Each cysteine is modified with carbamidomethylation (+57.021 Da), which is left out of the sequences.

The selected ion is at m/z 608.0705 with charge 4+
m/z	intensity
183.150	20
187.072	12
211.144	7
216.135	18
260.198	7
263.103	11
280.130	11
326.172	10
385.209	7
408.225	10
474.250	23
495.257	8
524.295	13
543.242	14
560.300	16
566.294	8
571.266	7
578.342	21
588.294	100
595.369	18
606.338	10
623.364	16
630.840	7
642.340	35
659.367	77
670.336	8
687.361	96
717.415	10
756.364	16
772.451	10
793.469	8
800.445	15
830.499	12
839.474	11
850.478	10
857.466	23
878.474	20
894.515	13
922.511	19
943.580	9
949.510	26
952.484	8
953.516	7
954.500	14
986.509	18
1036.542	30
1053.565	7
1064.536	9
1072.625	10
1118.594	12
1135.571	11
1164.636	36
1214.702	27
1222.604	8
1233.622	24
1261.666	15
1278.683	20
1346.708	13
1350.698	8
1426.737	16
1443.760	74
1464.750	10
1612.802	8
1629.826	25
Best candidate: GRIM(ox)NVIGEPIDERGPIASKNF
Est. probability: 98%
Modified residues: oxidation on M4
Monoisotopic mass: 2428.2533 Da
Precursor error: -0.2 ppm
Explained intensity: 61%
Protein match: ATP synthase subunit beta, mitochondrial (atp-2, P46561)
Position in protein: 151-172
Protein's organism: Caenorhabditis elegans
Observed mass: 2428.253 Da
Order taken from the database: G1-M4, E13-I17, N21-F22
Labelled peaks: 183.150 [int(PI-CO)]; 187.072 [int(GE)]; 211.144 [int(PI)]; 216.135 [int(SK)]; 263.103 [y2-NH3]; 280.130 [y2]; 326.172 [int(PID)]; 408.225 [y3]; 474.250 [b4]; 495.257 [y4]; 524.295 [b5-CH4SO]; 560.300 [a5]; 566.294 [y5]; 571.266 [b5-NH3]; 588.294 [b5]; 623.364 [b6-CH4SO]; 659.367 [a6]; 670.336 [b6-NH3]; 687.361 [b6]; 772.451 [a7]; 793.469 [b8-CH4SO]; 800.445 [b7]; 857.466 [b8]; 922.511 [b9-CH4SO]; 986.509 [b9]; 1118.594 [y10]; 1233.622 [y11]; 1346.708 [y12]; 1426.737 [y13-NH3]; 1443.760 [y13]; 1612.802 [y15-NH3]; 1629.826 [y15]

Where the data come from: Sampled organism(s): Caenorhabditis elegans. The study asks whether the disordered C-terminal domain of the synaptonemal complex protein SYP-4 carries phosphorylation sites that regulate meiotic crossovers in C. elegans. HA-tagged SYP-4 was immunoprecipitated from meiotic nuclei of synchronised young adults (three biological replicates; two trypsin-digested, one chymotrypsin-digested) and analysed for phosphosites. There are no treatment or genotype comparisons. Experimental condition: strain: syp-4::ha(ie29); gfp::cosa-1(meIs8); genotype: HA-tagged SYP-4, GFP-tagged COSA-1; material: meiotic nuclei from germline; time: young adult (48 hours after L1); medium: peptone-enriched nematode growth medium with E. coli OP50; treatment: bait: anti-HA antibody (SYP-4::HA); extract: anti-HA immunoprecipitation, in-gel digestion. The sample was digested using chymotrypsin.